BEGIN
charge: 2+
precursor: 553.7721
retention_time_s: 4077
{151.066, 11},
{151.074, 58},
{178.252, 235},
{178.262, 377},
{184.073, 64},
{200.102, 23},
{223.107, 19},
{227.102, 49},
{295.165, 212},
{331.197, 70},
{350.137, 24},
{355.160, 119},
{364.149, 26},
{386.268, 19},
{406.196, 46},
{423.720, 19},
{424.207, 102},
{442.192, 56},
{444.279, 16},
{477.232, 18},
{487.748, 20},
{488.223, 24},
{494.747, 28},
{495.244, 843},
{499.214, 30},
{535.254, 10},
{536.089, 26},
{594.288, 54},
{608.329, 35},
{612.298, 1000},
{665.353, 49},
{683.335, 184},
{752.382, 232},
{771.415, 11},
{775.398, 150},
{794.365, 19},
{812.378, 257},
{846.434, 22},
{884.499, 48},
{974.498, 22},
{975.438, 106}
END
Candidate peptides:
1) GAPESGLAEYL | 0.99
Mods: none | Elemental formula: C49H75N11O18 | Monoisotopic mass: 1105.5292 Da | Explained intensity: 73% | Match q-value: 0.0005 | Source protein: Ferritin heavy chain (FTH1, P02794) | Protein positions: 160-170 | Species: Homo sapiens | Neutral mass: 1105.530 Da
Annotation:
int PE: 227.102
y2: 295.165
b4: 355.160
int AEY: 364.149
y3-H2O: 406.196
y3: 424.207
b5: 442.192
y4-H2O: 477.232
y4: 495.244
b6: 499.214
b7-H2O: 594.288
y5: 608.329
b7: 612.298
y6: 665.353
b8: 683.335
y7: 752.382
b9-H2O: 794.365
b9: 812.378
b10: 975.438

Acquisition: Organism of origin: Homo sapiens. Sample conditions: material: brain tumor tissue; clinical group: medulloblastoma; extract: HLA class I immunoprecipitation (W6/32). The peptides under study were measured in the absence of a protease digestion step. The peptide ions were fragmented by CID; the mass spectrometer was Orbitrap Fusion Lumos.